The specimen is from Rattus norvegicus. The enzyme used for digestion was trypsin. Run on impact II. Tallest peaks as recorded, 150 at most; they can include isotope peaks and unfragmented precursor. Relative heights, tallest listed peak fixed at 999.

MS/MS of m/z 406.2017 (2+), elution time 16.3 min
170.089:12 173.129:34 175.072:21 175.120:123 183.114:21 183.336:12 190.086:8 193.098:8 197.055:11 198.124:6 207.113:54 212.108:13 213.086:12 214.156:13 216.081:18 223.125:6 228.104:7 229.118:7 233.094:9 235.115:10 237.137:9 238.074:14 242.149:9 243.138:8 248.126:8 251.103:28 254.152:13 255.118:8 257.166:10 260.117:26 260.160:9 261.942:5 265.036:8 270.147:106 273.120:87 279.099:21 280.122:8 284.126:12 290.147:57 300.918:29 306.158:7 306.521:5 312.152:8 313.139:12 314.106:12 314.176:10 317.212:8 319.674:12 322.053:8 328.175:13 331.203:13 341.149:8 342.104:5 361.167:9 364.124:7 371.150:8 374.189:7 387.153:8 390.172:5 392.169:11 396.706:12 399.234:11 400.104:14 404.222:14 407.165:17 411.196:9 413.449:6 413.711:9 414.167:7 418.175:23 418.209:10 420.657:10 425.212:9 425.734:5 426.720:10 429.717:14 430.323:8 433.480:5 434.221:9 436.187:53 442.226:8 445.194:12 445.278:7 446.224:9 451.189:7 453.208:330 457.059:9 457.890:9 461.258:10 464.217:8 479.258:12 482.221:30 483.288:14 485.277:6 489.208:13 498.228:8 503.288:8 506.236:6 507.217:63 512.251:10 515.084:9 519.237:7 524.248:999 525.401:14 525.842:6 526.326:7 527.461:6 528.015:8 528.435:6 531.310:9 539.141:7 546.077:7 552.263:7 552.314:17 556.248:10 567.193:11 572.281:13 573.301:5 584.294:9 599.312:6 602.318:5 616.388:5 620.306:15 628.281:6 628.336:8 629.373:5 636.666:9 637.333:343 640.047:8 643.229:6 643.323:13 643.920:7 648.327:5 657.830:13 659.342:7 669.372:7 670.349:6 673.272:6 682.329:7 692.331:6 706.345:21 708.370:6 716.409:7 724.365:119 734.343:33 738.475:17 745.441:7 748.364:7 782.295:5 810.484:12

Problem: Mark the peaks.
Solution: y1 (175.120), y2 (290.147), y3 (453.208), y4 (524.248), y5 (637.333), y6 (724.365), b2 (175.072), y2-NH3 (273.120), y3-NH3 (436.187), y4-H2O (506.236), y4-NH3 (507.217), y5-NH3 (620.306), b3-H2O (270.147), a3 (260.160), int YD-CO (251.103), int YD (279.099)

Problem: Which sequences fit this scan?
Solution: SSIAYDR (prob. 0.99)

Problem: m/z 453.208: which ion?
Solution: m/z 453.208 is identified as y3, representing the last 3 residues (YDR), charge 1+.

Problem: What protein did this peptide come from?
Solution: Argininosuccinate lyase (Asl, P20673), residues 26 to 32.

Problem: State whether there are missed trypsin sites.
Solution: No missed sites.